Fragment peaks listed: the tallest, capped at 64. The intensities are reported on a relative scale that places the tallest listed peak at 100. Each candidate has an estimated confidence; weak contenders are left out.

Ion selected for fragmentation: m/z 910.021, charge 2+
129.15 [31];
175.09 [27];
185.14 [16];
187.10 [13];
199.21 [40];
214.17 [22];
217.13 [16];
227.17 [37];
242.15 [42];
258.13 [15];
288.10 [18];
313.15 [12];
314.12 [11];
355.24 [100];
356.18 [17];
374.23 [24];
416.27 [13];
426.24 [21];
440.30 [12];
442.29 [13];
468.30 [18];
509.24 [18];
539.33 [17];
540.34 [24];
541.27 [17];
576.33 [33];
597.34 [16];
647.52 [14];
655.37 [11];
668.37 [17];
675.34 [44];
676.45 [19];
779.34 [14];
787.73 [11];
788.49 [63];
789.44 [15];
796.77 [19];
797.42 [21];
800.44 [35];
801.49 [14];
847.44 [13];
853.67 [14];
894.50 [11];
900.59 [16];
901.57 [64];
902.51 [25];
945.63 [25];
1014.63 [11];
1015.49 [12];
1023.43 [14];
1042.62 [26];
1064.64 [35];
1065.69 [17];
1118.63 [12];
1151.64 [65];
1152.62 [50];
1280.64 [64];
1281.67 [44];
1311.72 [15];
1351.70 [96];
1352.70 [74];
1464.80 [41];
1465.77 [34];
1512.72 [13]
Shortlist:
#1 ILQIAESYLIVSDKAR [almost certain, 99%]
PTMs: none
Molecular formula: C82H139N21O25
Theoretical neutral mass: 1818.0251 Da
Bond coverage: 13 of 15
From protein: Tubulin-specific chaperone D (TBCD, Q9BTW9)
Protein positions: 189-204
Measured neutral mass: 1818.027 Da
Explained peaks:
- 175.09: y(1)
- 199.21: a(2)
- 227.17: b(2)
- 355.24: b(3)
- 356.18: b(3) iso1
- 374.23: y(3)
- 440.30: a(4)
- 442.29: y(8)-H2O 2+
- 468.30: b(4)
- 539.33: b(5)
- 576.33: y(5)
- 668.37: b(6)
- 675.34: y(6)
- 676.45: y(6) iso1
- 788.49: y(7)
- 789.44: y(7) iso1
- 797.42: y(14) 2+
- 853.67: y(15) 2+
- 901.57: y(8)
- 902.51: y(8) iso1
- 1014.63: b(9)-NH3
- 1064.64: y(9)
- 1065.69: y(9) iso1
- 1151.64: y(10)
- 1152.62: y(10) iso1
- 1280.64: y(11)
- 1281.67: y(11) iso1
- 1351.70: y(12)
- 1352.70: y(12) iso1
- 1464.80: y(13)
- 1465.77: y(13) iso1

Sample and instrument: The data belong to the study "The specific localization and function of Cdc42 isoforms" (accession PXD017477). The sample was obtained from Homo sapiens. Recorded for this sample: strain: HEK; material: cell lysate; extract: GFP-Trap immunoprecipitation, on-bead trypsin/LysC digest; time: 2 days after transfection. Proteolysis: trypsin. Instrument = Orbitrap Fusion; fragmentation = HCD. Fragment masses are of low resolution, good to about 0.5 m/z.